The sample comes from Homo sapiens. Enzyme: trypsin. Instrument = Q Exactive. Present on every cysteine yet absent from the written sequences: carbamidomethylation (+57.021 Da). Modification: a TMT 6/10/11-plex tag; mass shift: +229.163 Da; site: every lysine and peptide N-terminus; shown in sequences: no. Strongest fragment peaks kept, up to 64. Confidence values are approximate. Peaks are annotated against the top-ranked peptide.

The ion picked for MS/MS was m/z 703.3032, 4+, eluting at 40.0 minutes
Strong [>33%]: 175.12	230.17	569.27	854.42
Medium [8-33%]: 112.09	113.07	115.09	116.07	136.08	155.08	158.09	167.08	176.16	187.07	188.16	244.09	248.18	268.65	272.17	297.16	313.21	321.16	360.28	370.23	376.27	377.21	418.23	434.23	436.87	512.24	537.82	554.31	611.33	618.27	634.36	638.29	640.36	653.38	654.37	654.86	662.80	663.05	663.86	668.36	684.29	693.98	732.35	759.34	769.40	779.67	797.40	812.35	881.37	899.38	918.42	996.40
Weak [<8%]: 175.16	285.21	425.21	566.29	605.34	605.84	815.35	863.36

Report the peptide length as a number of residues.
Its length is 23 residues.

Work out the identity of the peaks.
175.12 is y1 +R | 425.21 is y3 +SY | 512.24 is y4 +S | 569.27 is y5 +G | 684.29 is y6 +D | 812.35 is y7 +Q | 377.21 is b1 +M(+15.99) | 434.23 is b2 +G | 732.35 is b6 | 918.42 is b8 +EG | 158.09 is y1-NH3 | 321.16 is y2-NH3 | 996.40 is y9-H3PO4 | 370.23 is b2-CH4SO | 554.31 is b4-CH4SO | 611.33 is b5-CH4SO | 668.36 is b6-CH4SO | 797.40 is b7-CH4SO | 854.42 is b8-CH4SO | 244.09 is internal GGE | 112.09 is imm(R-NH3) | 136.08 is imm(Y) | 230.17 is cleaved tag

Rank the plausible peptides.
M(+15.99)GPSGGEGMEPERRDS(+79.97)QDGSSYR
ID confidence: 85%

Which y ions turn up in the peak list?
y1, y3, y4, y5, y6 and y7.

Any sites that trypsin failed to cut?
Count: 2. Location: after R13 and R14.

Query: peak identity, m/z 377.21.
mz=377.21; ion=b1; description=the first residue (M), charge 1+